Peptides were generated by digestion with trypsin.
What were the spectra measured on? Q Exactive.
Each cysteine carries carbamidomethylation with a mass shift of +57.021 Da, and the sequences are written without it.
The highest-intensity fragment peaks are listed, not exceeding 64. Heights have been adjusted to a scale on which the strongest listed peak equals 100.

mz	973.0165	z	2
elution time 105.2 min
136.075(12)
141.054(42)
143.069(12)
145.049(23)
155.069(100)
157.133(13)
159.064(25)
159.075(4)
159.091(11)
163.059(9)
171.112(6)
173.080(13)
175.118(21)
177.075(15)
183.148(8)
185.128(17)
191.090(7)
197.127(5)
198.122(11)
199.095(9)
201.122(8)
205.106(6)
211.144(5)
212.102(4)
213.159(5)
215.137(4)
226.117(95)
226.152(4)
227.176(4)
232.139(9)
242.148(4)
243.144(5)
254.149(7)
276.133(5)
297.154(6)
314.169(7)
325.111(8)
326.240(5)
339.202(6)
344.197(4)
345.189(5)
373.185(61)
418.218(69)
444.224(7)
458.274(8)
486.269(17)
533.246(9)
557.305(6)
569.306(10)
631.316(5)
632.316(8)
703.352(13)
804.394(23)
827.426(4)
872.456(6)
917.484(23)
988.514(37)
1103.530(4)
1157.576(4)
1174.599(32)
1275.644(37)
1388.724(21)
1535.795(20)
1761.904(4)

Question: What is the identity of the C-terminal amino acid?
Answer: R, that is, arginine.

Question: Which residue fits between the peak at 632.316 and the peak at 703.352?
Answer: That is a gap of 71.036, so it matches alanine (A) (residue mass 71.037).

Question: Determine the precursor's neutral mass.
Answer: In daltons, 1944.018, from (m/z − 1.00728) × 2.

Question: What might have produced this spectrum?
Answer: IAPQFLTWALTAVDWGR
Match confidence: 0.99
Could also be: none

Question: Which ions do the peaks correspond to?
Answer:
* 157.133 = a2
* 159.091 = imm W
* 175.118 = y1
* 185.128 = b2
* 232.139 = y2
* 297.154 = APQ internal
* 373.185 = PQF internal
* 418.218 = y3
* 444.224 = APQF internal
* 486.269 = PQFL internal
* 533.246 = y4
* 557.305 = b5
* 632.316 = y5
* 703.352 = y6
* 804.394 = y7
* 917.484 = y8
* 988.514 = y9
* 1157.576 = y10-NH3
* 1174.599 = y10
* 1275.644 = y11
* 1388.724 = y12
* 1535.795 = y13

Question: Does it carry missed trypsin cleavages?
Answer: No missed sites.

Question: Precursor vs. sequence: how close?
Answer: The theoretical m/z is 973.0202, which gives an error of -3.8 ppm.

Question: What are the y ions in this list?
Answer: y1, y2, y3, y4, y5, y6, y7, y8, y9, y10, y11, y12 and y13.

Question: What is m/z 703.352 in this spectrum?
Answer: What appears at m/z 703.352 is y6, namely the last 6 residues (AVDWGR), charge 1+.